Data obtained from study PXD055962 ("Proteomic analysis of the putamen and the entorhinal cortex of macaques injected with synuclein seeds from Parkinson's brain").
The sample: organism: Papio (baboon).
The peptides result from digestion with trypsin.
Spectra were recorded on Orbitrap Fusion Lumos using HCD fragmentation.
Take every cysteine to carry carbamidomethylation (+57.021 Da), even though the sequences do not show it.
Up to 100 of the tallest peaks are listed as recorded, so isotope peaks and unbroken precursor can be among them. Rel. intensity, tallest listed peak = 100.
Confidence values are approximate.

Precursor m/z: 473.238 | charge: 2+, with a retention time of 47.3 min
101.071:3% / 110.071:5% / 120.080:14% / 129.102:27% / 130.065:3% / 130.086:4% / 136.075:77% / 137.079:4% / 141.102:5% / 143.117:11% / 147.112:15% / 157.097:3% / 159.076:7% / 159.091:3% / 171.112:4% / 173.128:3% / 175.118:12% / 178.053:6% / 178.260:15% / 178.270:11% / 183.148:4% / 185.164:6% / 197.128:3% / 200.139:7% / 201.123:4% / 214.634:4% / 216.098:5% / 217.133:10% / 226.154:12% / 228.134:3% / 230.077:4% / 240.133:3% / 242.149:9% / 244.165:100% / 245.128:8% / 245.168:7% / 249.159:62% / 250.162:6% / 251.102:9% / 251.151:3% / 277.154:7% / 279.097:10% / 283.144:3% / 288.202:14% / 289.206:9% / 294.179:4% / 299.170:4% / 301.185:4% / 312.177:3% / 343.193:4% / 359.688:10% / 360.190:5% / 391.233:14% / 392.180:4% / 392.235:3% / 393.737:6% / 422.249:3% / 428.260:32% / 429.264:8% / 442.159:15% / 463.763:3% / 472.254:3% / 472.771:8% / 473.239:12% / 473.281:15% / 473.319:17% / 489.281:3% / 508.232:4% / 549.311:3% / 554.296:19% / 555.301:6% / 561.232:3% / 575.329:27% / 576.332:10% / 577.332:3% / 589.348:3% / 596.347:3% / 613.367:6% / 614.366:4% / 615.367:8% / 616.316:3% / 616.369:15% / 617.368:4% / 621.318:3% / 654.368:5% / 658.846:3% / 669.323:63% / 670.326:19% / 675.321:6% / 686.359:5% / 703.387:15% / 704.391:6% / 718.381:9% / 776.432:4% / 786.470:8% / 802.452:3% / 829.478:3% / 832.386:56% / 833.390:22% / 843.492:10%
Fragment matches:
imm(F)	120.08
y1-H2O	129.10
y1-NH3	130.09
imm(Y)	136.08
imm(Y) 13C	137.08
y1	147.11
int(FP-CO)	217.13
y2-H2O	226.15
y2	244.17
int(FP)	245.13
y2 13C	245.17
a2	249.16
a2 13C	250.16
int(YD-CO)	251.10
b2	277.15
int(YD)	279.10
y3	391.23
b3	392.18
y3 13C	392.24
int(YDY)	442.16
precursor++	473.24
y4	554.30
y4 13C	555.30
y5	669.32
y5 13C	670.33
y6	832.39
y6 13C	833.39
Candidates, best first: {"LYDYFPK": "99%"}
Mods: none; Elemental formula: C48H64N8O12; Calculated mass: 944.4644 Da; Intensity explained: 56%; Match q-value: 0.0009; Protein: Cytochrome c1, heme protein, mitochondrial (CYC1, A0A8I5NVF4); Precursor neutral mass: 944.461 Da; Order taken from the database: none